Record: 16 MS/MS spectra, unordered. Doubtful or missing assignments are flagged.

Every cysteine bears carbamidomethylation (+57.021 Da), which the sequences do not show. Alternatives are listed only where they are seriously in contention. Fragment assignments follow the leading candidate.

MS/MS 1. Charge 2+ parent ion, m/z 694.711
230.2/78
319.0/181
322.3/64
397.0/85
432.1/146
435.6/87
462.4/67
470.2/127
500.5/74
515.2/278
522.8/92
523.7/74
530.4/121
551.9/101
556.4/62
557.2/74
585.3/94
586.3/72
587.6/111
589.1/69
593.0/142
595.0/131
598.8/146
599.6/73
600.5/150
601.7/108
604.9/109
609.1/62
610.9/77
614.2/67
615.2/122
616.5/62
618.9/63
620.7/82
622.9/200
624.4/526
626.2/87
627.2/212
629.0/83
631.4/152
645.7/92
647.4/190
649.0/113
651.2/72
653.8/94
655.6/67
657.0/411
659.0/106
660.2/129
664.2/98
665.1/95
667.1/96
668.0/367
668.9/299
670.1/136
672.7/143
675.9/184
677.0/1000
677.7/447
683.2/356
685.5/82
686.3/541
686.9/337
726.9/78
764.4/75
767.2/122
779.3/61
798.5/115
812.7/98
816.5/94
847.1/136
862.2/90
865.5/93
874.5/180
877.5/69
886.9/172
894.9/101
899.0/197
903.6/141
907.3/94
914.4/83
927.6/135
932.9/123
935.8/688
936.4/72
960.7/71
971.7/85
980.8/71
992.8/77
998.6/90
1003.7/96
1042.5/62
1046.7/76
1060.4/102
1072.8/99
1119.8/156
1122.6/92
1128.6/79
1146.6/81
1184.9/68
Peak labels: -
Peptide call: unidentified

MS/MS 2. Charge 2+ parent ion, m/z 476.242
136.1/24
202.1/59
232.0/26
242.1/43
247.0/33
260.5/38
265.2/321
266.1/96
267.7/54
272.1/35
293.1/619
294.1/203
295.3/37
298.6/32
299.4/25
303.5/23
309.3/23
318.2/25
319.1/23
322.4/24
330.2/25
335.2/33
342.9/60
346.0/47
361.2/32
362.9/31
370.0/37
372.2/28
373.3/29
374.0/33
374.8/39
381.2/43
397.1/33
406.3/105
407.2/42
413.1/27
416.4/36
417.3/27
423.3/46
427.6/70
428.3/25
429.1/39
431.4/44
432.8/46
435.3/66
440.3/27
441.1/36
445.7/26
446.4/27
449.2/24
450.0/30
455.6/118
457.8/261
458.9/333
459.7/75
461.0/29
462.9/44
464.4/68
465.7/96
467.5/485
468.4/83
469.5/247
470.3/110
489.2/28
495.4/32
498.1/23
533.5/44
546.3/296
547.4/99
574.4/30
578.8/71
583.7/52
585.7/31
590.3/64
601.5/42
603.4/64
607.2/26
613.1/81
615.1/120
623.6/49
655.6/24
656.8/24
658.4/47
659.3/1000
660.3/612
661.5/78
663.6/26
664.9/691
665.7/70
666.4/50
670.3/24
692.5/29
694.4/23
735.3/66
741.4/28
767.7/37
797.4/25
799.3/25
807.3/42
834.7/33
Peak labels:
546.3 → y5
659.3 → y6 +I
293.1 → b2 +YE
406.3 → b3 +I
265.2 → a2
467.5 → prec-H2O^2
547.4 → y5 13C
Peptide call: YEIGDNLK (possible, 40%)

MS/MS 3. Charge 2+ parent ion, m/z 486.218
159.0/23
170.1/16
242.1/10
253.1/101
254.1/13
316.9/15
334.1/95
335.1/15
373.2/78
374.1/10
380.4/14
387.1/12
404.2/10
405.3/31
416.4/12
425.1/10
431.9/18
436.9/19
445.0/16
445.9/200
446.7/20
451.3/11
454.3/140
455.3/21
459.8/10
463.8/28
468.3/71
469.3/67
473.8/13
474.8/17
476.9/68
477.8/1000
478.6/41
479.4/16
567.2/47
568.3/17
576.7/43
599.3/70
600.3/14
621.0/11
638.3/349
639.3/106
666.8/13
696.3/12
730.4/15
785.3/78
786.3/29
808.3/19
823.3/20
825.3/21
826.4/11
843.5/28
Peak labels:
567.2 → y4
638.3 → y5 +A
785.3 → y6 +M[+15.9949]
334.1 → b2 +WM[+15.9949]
405.3 → b3 +A
825.3 → b6 +YQE
639.3 → y5 13C
786.3 → y6 13C
826.4 → b6 13C
Peptide call: WM[+15.9949]AYQEK (probable, 95%)
Theoretical neutral mass: 970.4219 Da; Intensity explained: 24%

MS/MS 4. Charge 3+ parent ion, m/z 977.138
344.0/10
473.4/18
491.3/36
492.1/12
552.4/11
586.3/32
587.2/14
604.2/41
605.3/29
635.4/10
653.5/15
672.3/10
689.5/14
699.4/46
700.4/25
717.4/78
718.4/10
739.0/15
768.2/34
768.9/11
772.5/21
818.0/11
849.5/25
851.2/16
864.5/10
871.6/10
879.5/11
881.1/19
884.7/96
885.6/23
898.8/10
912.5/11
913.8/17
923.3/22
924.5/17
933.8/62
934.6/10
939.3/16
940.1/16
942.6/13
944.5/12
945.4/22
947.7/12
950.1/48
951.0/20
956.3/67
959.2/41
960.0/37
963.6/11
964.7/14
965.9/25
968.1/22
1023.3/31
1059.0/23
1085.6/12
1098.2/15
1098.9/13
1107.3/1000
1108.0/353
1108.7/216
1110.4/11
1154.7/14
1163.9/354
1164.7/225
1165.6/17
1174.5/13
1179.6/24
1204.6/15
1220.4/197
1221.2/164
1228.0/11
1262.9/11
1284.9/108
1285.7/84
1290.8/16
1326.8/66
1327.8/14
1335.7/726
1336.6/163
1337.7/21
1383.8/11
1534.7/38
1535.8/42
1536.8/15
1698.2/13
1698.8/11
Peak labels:
945.4 → y7
1108.7 → y8 +Y
1534.7 → y12
768.2 → y12^2
849.5 → y13^2 +Y
923.3 → y14^2 +F
1023.3 → y16^2 +AE
1107.3 → y18^2 +PA
1163.9 → y19^2 +L
1220.4 → y20^2 +I
1284.9 → y21^2 +E
491.3 → b4
604.2 → b5 +I
717.4 → b6 +L
586.3 → b5-H2O
699.4 → b6-H2O
492.1 → b4 13C
587.2 → b5-H2O 13C
700.4 → b6-H2O 13C
718.4 → b6 13C
Peptide call: IM[+15.9949]TEILPAAEFYPAEEYHQQYLEK (confident, 99%)
Theoretical neutral mass: 2928.3892 Da; Intensity explained: 44%

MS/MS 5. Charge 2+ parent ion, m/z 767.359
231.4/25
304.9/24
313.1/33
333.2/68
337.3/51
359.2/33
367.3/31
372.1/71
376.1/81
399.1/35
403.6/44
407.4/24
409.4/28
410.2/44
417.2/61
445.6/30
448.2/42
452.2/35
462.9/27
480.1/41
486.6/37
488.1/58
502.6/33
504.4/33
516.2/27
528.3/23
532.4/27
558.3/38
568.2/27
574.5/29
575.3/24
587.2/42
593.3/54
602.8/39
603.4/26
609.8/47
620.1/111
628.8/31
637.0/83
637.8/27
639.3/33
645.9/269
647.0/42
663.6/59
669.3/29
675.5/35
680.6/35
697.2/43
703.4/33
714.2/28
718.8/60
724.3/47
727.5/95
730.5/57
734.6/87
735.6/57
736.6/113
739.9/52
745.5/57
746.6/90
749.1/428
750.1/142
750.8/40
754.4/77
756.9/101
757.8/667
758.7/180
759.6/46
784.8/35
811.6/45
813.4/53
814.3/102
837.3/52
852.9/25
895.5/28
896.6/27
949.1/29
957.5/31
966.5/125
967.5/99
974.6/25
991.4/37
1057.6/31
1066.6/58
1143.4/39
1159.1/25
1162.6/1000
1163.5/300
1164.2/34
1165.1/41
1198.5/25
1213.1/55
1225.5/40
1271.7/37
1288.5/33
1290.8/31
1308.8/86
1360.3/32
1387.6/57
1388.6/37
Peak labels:
359.2 → y3 +IVK
376.1 → y6^2 +DM[+15.9949]E
966.5 → y8 +ES
1162.6 → y10 +PV
645.9 → y11^2 +Q
372.1 → b3 +DQQ
568.2 → b5 +PV
697.2 → b6 +E
1288.5 → b11
1387.6 → b12 +V
637.0 → y11-H2O^2
452.2 → b4-NH3
967.5 → y8 13C
1163.5 → y10 13C
1388.6 → b12 13C
Peptide call: DQQPVESDM[+15.9949]EIVK (confident, 99%)
Theoretical neutral mass: 1532.7028 Da; Intensity explained: 31%

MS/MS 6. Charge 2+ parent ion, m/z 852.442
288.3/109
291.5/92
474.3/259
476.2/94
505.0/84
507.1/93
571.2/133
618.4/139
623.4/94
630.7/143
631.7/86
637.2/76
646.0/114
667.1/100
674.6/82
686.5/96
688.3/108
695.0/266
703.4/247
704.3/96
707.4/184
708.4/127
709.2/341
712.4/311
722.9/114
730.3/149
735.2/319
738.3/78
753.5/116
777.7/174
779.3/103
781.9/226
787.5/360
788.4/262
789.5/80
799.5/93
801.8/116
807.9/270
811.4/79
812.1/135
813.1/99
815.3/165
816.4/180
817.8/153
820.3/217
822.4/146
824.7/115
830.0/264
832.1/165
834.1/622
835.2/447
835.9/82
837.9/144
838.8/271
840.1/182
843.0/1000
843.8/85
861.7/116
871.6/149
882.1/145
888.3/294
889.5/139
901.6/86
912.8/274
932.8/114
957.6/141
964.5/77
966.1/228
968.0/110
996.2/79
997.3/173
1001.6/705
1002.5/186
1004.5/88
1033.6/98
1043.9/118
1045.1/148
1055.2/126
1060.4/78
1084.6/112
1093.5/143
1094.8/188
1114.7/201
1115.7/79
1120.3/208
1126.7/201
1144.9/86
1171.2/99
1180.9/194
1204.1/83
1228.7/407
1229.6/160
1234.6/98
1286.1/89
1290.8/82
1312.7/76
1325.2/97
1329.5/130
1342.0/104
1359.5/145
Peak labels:
288.3 → y2 +IR
474.3 → y4 +GE
730.3 → y6 +QQ
787.5 → y7 +G
888.3 → y8 +T
1001.6 → y9 +L
1114.7 → y10 +I
1228.7 → y11 +N
735.2 → y13^2 +QL
476.2 → b4
703.4 → b6 +NI
816.4 → b7 +L
712.4 → y6-H2O
843.0 → prec-H2O^2
704.3 → b6 13C
889.5 → y8 13C
1002.5 → y9 13C
1115.7 → y10 13C
1229.6 → y11 13C
Peptide call: M[+15.9949]SQLNILTGQQGEIR (confident, 99%)
Theoretical neutral mass: 1702.8672 Da; Intensity explained: 31%

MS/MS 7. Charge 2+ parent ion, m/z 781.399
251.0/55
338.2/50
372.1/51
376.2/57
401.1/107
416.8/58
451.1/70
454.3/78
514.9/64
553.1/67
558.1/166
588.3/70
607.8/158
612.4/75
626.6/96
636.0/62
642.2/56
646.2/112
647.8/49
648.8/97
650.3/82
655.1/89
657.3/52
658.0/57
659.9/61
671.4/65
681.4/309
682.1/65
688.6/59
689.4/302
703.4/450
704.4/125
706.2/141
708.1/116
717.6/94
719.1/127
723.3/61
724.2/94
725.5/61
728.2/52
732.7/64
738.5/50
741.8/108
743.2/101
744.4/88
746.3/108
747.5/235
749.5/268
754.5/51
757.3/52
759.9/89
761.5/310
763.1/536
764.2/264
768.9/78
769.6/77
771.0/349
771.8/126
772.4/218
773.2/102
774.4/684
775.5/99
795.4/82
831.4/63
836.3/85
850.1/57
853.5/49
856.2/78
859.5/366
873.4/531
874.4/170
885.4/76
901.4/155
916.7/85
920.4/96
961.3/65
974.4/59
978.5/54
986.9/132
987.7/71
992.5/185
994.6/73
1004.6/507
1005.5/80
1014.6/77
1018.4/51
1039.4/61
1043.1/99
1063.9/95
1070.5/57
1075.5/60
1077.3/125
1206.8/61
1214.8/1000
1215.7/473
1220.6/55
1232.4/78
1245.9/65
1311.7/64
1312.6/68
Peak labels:
703.4 → y6
774.4 → y7 +A
873.4 → y8 +V
1004.6 → y9 +M
1214.8 → y11 +PI
607.8 → y11^2
681.4 → y12^2 +M[+15.9949]
689.4 → b6
859.5 → b8 +VA
588.3 → y5-H2O
671.4 → b6-H2O
772.4 → prec-H2O^2
704.4 → y6 13C
775.5 → y7 13C
874.4 → y8 13C
1005.5 → y9 13C
1215.7 → y11 13C
Peptide call: ISM[+15.9949]PIMVAPTAMQR (probable, 90%)
Theoretical neutral mass: 1560.7826 Da; Intensity explained: 41%

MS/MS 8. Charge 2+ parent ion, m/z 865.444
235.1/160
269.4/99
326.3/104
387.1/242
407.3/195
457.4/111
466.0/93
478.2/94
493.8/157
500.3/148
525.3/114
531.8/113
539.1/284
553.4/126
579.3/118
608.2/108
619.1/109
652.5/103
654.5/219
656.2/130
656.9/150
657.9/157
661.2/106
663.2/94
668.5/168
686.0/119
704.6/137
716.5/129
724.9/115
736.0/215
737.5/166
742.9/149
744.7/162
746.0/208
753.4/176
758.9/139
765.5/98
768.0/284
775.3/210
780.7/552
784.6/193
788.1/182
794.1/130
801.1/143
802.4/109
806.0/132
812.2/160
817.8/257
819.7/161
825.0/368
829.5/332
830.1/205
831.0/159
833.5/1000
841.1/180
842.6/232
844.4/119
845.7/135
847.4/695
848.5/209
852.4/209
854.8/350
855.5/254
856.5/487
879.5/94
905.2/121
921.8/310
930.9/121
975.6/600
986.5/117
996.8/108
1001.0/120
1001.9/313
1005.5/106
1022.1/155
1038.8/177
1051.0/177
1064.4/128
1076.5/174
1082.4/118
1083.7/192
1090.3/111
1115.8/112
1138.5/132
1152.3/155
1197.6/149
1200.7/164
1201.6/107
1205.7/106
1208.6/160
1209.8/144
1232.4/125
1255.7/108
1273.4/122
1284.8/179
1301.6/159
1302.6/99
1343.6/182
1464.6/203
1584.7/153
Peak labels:
407.3 → y3 +M[+15.9949]IK
478.2 → y4 +A
579.3 → y5 +T
716.5 → y6 +H
829.5 → y7 +L
1343.6 → y13
780.7 → y15^2 +SE
387.1 → b4
802.4 → b9
1255.7 → y12-NH3
856.5 → prec-H2O^2
Peptide call: GISEAASEGVLHTAM[+15.9949]IK (probable, 90%)
Theoretical neutral mass: 1728.8716 Da; Intensity explained: 14%

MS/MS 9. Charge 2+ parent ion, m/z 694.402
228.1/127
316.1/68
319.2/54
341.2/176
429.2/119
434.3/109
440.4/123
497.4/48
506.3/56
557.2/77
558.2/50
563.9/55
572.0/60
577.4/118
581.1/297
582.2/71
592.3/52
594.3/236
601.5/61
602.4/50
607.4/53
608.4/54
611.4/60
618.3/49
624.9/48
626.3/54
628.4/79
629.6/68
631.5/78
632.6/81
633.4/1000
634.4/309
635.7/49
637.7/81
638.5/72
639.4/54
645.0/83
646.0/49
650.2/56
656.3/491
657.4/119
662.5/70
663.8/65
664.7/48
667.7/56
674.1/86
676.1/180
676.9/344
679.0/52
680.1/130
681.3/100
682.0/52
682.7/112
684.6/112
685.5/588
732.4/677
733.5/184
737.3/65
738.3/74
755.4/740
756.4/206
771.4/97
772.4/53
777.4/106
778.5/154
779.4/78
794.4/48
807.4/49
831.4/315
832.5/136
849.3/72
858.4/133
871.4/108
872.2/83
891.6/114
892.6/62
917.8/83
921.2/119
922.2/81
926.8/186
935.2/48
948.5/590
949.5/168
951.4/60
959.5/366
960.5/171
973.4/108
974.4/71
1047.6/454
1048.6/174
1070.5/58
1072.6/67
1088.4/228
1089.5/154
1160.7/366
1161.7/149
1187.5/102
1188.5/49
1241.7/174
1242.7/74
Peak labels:
506.3 → y4
577.4 → y5 +A
777.4 → y7 +SI
891.6 → y8 +N
948.5 → y9 +G
1047.6 → y10 +V
1160.7 → y11 +I
581.1 → y11^2
645.0 → y12^2 +Q
228.1 → b2 +VQ
341.2 → b3 +I
440.4 → b4 +V
497.4 → b5 +G
611.4 → b6 +N
1241.7 → b12
594.3 → b6-NH3
794.4 → b8-NH3
685.5 → prec-H2O^2
892.6 → y8 13C
949.5 → y9 13C
1048.6 → y10 13C
1161.7 → y11 13C
1242.7 → b12 13C
Peptide call: VQIVGNSIAM[+15.9949]LVK (confident, 99%)
Theoretical neutral mass: 1386.7905 Da; Intensity explained: 30%

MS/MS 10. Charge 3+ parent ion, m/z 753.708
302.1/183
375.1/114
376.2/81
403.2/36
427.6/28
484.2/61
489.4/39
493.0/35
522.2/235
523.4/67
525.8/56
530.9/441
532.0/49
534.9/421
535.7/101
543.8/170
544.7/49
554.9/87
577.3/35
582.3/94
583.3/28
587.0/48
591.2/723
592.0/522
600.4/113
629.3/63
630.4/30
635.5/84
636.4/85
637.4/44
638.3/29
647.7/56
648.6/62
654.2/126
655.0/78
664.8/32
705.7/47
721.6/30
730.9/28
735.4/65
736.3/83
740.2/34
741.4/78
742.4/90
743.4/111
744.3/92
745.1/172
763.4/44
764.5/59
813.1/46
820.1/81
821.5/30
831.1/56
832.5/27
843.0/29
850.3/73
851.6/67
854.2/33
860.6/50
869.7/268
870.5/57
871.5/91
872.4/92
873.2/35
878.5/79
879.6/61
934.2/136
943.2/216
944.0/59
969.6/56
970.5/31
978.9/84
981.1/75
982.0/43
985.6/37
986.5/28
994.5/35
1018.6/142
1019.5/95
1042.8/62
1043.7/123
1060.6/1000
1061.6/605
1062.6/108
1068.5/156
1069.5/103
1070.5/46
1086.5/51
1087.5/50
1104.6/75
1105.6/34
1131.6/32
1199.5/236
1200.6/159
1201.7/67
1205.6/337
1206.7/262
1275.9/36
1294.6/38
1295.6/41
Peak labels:
375.1 → y3 +AER
522.2 → y4 +F
635.5 → y5 +L
763.4 → y6 +Q
850.3 → y7 +S
1060.6 → y9 +PL
530.9 → y9^2
872.4 → b9
1086.5 → b11 +LT
543.8 → b11^2
1199.5 → b12 +I
600.4 → b12^2
869.7 → b17^2
943.2 → b18^2 +F
978.9 → b19^2 +A
854.2 → b9-H2O
534.9 → b11-H2O^2
591.2 → b12-H2O^2
934.2 → b18-H2O^2
523.4 → y4 13C
873.2 → b9 13C
1200.6 → b12 13C
Peptide call: HGADEAM[+15.9949]GSLTIPLSQLFAER (confident, 99%)
Theoretical neutral mass: 2258.1001 Da; Intensity explained: 43%

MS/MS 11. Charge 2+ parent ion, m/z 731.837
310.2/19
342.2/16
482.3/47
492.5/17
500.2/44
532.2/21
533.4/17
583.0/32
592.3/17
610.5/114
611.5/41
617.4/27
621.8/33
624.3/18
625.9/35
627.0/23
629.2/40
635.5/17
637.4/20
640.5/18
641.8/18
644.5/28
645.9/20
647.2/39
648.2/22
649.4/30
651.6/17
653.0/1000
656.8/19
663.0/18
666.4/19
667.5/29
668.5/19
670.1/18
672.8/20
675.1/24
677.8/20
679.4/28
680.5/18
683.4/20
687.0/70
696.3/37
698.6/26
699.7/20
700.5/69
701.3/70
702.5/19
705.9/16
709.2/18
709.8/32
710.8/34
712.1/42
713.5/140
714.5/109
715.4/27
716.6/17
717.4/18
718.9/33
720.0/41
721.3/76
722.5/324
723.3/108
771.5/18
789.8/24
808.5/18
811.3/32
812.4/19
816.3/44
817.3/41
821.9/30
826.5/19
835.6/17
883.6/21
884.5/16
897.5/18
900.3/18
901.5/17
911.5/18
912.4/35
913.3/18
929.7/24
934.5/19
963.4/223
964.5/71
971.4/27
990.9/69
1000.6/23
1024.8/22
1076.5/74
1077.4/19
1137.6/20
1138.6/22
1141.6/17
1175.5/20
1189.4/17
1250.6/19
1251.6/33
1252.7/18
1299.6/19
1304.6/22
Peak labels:
701.3 → y5
816.3 → y6 +D
963.4 → y7 +F
1076.5 → y8 +I
1304.6 → y10 +PM
653.0 → y10^2
500.2 → b5
683.4 → y5-H2O
629.2 → b6-H2O
722.5 → prec-H2O^2
702.5 → y5 13C
964.5 → y7 13C
1077.4 → y8 13C
Peptide call: GTPMIFDNNYYK (confident, 99%)
Theoretical neutral mass: 1461.6599 Da; Intensity explained: 43%

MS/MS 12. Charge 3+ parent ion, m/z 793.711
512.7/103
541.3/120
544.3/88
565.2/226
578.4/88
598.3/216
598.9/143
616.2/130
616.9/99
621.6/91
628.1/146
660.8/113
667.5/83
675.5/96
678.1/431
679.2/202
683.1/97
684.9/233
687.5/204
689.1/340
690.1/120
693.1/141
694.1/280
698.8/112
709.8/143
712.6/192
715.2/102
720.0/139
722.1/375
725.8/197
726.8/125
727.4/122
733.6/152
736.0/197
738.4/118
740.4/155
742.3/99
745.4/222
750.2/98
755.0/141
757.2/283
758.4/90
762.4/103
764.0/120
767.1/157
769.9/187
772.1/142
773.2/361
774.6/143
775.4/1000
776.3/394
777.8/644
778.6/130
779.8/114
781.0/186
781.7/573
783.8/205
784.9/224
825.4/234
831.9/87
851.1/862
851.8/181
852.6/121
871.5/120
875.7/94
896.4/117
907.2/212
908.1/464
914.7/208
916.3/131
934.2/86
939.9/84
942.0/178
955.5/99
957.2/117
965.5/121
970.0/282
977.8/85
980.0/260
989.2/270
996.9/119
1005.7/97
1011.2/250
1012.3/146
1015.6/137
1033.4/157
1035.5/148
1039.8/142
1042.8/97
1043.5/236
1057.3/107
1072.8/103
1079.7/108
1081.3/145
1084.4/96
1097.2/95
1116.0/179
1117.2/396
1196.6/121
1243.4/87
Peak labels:
565.2 → y5
678.1 → y6 +L
825.4 → y7 +F
896.4 → y8 +A
851.1 → y16^2
684.9 → b13^2
742.3 → b14^2 +D
777.8 → b15^2 +A
908.1 → b17^2 +FL
965.5 → b18^2 +D
1117.2 → b21^2 +TMA
Peptide call: DADTYLLPHDAGVDAFLDTMAK (confident, 99%)
Theoretical neutral mass: 2378.1100 Da; Intensity explained: 20%

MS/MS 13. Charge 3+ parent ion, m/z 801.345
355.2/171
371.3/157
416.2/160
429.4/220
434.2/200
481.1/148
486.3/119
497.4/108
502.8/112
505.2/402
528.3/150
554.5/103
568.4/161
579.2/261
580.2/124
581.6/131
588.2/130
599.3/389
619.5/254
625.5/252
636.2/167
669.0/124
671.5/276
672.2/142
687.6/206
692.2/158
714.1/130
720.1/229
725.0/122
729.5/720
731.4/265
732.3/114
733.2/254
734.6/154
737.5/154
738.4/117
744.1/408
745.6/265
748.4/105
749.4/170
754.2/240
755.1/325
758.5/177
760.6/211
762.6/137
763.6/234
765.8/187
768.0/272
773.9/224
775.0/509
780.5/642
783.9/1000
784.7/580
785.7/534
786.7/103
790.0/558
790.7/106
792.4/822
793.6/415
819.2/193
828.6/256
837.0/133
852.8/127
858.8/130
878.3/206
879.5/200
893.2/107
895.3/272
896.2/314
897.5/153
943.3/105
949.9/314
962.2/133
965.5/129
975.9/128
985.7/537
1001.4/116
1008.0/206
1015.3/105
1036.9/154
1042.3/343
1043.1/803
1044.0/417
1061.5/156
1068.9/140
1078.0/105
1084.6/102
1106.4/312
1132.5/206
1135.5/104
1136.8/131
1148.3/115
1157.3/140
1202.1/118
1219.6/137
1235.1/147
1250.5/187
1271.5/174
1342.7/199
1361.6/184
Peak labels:
434.2 → y4
505.2 → y5 +A
748.4 → y7 +EN
895.3 → y8 +M[+15.9949]
1042.3 → y9 +M[+15.9949]
837.0 → y15^2
1015.3 → y18^2 +PFI
1132.5 → b10
754.2 → b13^2 +DLM[+15.9949]
878.3 → y8-NH3
599.3 → b5-H2O
Peptide call: ESRPFISEGEDLM[+15.9949]M[+15.9949]ENADSGR (confident, 99%)
Theoretical neutral mass: 2401.0162 Da; Intensity explained: 11%

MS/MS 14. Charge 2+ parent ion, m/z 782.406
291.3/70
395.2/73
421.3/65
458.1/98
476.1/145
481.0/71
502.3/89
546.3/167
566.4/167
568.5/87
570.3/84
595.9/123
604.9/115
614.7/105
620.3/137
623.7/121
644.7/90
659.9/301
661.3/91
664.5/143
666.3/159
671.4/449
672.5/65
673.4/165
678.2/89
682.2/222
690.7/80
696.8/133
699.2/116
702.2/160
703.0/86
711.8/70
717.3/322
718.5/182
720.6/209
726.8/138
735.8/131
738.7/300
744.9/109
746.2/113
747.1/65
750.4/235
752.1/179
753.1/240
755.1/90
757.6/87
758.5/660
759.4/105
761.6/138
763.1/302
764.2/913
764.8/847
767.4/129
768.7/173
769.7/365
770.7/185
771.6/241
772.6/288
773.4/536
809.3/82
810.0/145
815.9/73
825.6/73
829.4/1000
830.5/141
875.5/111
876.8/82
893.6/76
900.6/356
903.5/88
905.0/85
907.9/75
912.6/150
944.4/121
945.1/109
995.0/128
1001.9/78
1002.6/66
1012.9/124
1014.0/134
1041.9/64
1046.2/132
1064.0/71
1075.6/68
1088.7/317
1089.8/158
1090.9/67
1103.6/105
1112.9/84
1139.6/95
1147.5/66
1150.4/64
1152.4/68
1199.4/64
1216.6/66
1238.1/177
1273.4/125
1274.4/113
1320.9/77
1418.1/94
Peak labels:
291.3 → y3 +GSK
671.4 → y7
758.5 → y8 +S
829.4 → y9 +A
900.6 → y10 +A
1088.7 → y12 +ST
476.1 → b5
893.6 → b10
1103.6 → b12 +PI
717.3 → b8-H2O
875.5 → b10-H2O
1075.6 → a12
773.4 → prec-H2O^2
672.5 → y7 13C
759.4 → y8 13C
830.5 → y9 13C
1089.8 → y12 13C
Peptide call: AMSSVSTAASPIAVGSK (confident, 99%)
Theoretical neutral mass: 1562.7974 Da; Intensity explained: 28%

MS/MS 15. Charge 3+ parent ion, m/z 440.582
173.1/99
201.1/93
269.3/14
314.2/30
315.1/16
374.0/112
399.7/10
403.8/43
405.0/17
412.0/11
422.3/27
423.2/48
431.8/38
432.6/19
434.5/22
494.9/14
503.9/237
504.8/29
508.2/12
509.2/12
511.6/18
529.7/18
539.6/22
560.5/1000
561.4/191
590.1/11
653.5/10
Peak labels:
403.8 → y7^2
503.9 → y9^2 +EA
560.5 → y10^2 +I
374.0 → y10^3
201.1 → b2 +SL
314.2 → b3 +I
173.1 → a2
Peptide call: SLIEAGFDAIKR (probable, 90%)
Theoretical neutral mass: 1318.7245 Da; Intensity explained: 74%

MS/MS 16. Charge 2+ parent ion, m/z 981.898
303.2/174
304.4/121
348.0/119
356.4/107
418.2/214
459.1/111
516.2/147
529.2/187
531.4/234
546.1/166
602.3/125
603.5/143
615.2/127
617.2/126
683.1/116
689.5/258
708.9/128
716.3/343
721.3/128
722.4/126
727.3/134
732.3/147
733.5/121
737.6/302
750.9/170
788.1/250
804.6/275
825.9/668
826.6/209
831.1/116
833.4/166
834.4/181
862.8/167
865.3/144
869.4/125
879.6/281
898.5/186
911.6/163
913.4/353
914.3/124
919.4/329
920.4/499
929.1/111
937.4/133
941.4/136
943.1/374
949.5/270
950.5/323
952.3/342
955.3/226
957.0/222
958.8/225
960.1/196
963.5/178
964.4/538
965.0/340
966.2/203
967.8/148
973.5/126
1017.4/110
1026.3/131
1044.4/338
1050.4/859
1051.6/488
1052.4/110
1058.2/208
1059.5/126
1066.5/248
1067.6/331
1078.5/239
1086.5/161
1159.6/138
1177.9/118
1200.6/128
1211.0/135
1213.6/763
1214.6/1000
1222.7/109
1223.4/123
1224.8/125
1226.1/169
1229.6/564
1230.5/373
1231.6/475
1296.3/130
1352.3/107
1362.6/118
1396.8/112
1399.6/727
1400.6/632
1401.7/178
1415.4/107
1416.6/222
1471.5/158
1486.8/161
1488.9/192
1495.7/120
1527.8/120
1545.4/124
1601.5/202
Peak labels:
303.2 → y2 +QR
418.2 → y3 +D
531.4 → y4 +L
602.3 → y5 +A
689.5 → y6 +S
804.6 → y7 +D
919.4 → y8 +D
1050.4 → y9 +M
1213.6 → y10 +Y
1399.6 → y11 +W
913.4 → b7
1044.4 → b8 +M
1159.6 → b9 +D
546.1 → b5-H2O
732.3 → b6-H2O
914.3 → b7 13C
1400.6 → y11 13C
Peptide call: ESM[+15.9949]EAWYMDDSALDQR (confident, 98%)
Theoretical neutral mass: 1961.7771 Da; Intensity explained: 25%

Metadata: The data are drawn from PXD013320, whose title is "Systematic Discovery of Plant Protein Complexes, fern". Organism of origin: Ceratopteris richardii. Protease used: trypsin. The instrument in this experiment was Orbitrap Fusion. Fragment tolerance: 0.5 m/z.